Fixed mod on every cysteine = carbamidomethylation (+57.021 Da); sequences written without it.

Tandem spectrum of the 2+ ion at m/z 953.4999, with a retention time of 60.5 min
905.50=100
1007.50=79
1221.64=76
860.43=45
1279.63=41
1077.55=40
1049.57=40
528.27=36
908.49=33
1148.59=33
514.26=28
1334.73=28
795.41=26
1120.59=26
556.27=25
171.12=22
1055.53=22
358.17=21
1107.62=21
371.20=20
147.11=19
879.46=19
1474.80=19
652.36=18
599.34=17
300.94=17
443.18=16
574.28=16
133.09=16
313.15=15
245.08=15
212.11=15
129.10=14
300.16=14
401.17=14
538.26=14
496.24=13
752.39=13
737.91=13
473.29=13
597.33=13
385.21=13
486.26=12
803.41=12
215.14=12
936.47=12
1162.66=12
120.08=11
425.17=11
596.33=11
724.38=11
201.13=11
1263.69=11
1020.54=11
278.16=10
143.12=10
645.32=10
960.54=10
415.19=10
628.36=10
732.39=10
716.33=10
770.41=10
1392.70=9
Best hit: IGVDEIMAGDPGVFQVMK, probability 90%
Mods: none; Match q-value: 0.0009; From protein: Peptidase U32 (yrrN, A0A1D2L7X8); Location: 85-102; Organism: Brochothrix thermosphacta; Order taken from the database: I1-G2, V3-D4, P11-V13, F14-V16
Annotated peaks:
120.08,Imm-F
129.10,y1-H2O
143.12,a2
147.11,y1
171.12,b2
278.16,y2
358.17,internal DEI
385.21,b4
401.17,internal GVDE
486.26,a5
496.24,b5-H2O
514.26,b5
652.36,y5
905.50,y8
1020.54,y9
1077.55,y10
1148.59,y11
1279.63,y12

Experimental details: Conditions of this sample: material: bacterial cells; medium: meat simulation medium; time: exponential growth phase. Proteins were subjected to digestion with trypsin. Mass spectrometer: Q Exactive HF-X. Fragmentation method: HCD.